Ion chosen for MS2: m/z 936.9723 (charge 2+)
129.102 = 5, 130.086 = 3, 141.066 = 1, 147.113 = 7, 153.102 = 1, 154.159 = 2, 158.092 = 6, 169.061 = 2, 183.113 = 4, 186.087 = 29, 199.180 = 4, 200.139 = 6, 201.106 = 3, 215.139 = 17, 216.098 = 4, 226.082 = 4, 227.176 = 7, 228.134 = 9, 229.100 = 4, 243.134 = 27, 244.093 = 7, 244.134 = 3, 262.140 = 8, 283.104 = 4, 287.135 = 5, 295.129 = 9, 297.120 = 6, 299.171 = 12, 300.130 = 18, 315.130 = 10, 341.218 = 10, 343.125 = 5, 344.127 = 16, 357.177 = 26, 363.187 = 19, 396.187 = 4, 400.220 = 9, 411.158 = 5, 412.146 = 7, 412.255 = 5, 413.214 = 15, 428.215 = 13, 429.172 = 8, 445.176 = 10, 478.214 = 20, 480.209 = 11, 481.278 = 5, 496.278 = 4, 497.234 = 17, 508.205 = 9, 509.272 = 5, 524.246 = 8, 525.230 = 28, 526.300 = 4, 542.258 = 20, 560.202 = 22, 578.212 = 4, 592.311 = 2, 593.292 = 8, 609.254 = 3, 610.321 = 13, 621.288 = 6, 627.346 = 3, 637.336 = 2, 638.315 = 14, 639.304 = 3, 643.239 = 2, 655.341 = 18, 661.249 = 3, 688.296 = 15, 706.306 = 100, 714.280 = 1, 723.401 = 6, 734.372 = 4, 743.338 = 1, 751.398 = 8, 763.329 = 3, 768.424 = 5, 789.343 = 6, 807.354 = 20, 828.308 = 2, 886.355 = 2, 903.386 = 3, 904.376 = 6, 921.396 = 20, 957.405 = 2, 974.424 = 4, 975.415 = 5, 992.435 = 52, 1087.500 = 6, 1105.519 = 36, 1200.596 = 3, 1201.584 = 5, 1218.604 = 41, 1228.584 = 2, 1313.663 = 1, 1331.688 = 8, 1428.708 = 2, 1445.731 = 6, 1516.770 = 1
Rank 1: IENANILIANTPMDTDK
Certainty: toss-up
Other contenders: LENANILIANTPMDTDK [toss-up]
Fragment ions under the best match: 129.102 [y1-18]; 130.086 [y1-17]; 147.113 [y1]; 158.092 [int NA-28]; 186.087 [int NA]; 199.180 [int IL-28]; 200.139 [int NI-28]; 201.106 [int PM-28]; 215.139 [a2]; 216.098 [int NT]; 226.082 [int EN-18]; 227.176 [int IL]; 228.134 [int NI]; 229.100 [int PM]; 243.134 [b2]; 244.093 [int EN]; 262.140 [y2]; 287.135 [int ANT]; 297.120 [int ENA-18]; 299.171 [int ANI]; 300.130 [int NAN]; 315.130 [int ENA]; 341.218 [int NIL]; 344.127 [int PMD]; 357.177 [b3]; 363.187 [y3]; 400.220 [a4]; 412.255 [int ANIL]; 413.214 [int NANI]; 428.215 [b4]; 429.172 [int ENAN]; 445.176 [int TPMD]; 478.214 [y4]; 524.246 [b5-18]; 525.230 [b5-17]; 542.258 [b5]; 560.202 [int PMDTD]; 609.254 [y5]; 627.346 [a6]; 637.336 [b6-18]; 638.315 [b6-17]; 655.341 [b6]; 688.296 [y6-18]; 706.306 [y6]; 751.398 [b7-17]; 768.424 [b7]; 789.343 [y7-18]; 807.354 [y7]; 903.386 [y8-18]; 904.376 [y8-17]; 921.396 [y8]; 974.424 [y9-18]; 975.415 [y9-17]; 992.435 [y9]; 1087.500 [y10-18]; 1105.519 [y10]; 1200.596 [y11-18]; 1201.584 [y11-17]; 1218.604 [y11]; 1331.688 [y12]; 1428.708 [y13-17]; 1445.731 [y13]; 1516.770 [y14]

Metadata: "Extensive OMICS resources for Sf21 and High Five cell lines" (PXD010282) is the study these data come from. The study covers Spodoptera frugiperda and Trichoplusia ni. Experimental condition: strain: Sf21; material: cells; extract: tryptic peptides, high pH reversed-phase prefractionated; method: MaxQuant Andromeda peak list, HCD FTMS. The digestion used trypsin. Processing: isotope clusters collapsed and converted to charge 1; other peaks left as measured.